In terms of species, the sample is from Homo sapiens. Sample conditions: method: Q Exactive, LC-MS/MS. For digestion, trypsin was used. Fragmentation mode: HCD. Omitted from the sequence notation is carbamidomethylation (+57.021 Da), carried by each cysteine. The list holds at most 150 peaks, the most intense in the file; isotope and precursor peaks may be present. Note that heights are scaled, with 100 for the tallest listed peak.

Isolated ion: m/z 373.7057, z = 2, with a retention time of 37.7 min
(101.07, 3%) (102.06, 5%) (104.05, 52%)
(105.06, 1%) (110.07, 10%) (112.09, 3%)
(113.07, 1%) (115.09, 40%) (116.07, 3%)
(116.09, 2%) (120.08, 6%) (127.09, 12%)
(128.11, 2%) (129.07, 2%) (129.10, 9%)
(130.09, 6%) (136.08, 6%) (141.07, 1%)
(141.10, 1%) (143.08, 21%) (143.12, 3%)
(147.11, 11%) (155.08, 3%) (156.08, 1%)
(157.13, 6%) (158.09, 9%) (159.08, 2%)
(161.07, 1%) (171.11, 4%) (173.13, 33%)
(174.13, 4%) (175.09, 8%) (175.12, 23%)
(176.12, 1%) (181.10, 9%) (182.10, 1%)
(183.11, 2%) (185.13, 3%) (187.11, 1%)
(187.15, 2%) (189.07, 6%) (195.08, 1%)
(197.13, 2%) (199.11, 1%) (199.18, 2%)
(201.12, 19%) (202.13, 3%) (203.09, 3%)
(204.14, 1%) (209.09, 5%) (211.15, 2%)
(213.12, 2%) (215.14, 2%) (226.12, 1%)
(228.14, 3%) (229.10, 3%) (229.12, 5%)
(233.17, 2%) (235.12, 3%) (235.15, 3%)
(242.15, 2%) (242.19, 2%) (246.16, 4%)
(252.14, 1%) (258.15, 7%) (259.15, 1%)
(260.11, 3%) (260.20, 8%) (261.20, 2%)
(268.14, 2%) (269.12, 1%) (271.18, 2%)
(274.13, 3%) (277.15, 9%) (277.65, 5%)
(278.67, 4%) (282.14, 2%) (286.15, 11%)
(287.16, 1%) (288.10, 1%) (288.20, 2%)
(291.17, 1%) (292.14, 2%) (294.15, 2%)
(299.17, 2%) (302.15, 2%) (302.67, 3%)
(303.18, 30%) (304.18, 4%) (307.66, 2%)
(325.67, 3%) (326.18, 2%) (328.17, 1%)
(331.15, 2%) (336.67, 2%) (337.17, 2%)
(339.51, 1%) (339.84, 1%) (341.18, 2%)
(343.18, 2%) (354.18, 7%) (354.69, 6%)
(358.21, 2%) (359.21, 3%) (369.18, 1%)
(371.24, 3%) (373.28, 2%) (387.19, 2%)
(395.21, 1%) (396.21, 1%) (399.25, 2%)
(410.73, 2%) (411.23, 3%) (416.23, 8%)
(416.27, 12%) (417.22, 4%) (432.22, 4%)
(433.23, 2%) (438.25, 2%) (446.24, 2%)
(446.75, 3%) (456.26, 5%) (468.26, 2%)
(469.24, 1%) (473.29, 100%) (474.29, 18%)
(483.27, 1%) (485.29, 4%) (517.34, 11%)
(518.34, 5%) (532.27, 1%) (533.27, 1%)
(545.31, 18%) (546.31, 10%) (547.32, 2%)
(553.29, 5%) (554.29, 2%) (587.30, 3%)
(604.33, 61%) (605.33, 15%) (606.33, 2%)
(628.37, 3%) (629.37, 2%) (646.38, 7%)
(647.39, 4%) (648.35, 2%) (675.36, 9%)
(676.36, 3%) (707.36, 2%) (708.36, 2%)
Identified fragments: y1 +R 175.12, y2 +A 246.16, y3 +G 303.18, y4 +L 416.27, y5 +G 473.29, y6 +M 604.33, y6++ 302.67, y7 +A 675.36, b2 +AA 143.08, b4 +MG 331.15, y1-NH3 158.09, y3-NH3 286.15, y5-NH3 456.26, y6-NH3 587.30, y6-NH3++ 294.15, a2 115.09, GA-CO internal 101.07, GA internal 129.07, GL-CO internal 143.12, MG-CO internal 161.07, GL internal 171.11, AM-CO internal 175.09, MG internal 189.07, AM internal 203.09, GLG internal 228.14, LGA internal 242.15, AMG internal 260.11, GLGA internal 299.17, MGL internal 302.15, imm M 104.05, imm R-NH3 112.09, imm M isotope 105.06, a2 isotope 116.09, y1 isotope 176.12, y3-NH3 isotope 287.16, y3 isotope 304.18, y5 isotope 474.29, y6 isotope 605.33, y6 2nd isotope 606.33, y7 isotope 676.36
Likeliest peptide: AAMGLGAR
Estimated probability: 99%
Modified residues: none
Theoretical neutral mass: 745.3905 Da
Precursor mass error: +8.5 ppm
Intensity explained: 53%
Bonds covered: 7 of 7
Protein's organism: Homo sapiens
Neutral mass: 745.397 Da
Order not shown by the fragments: none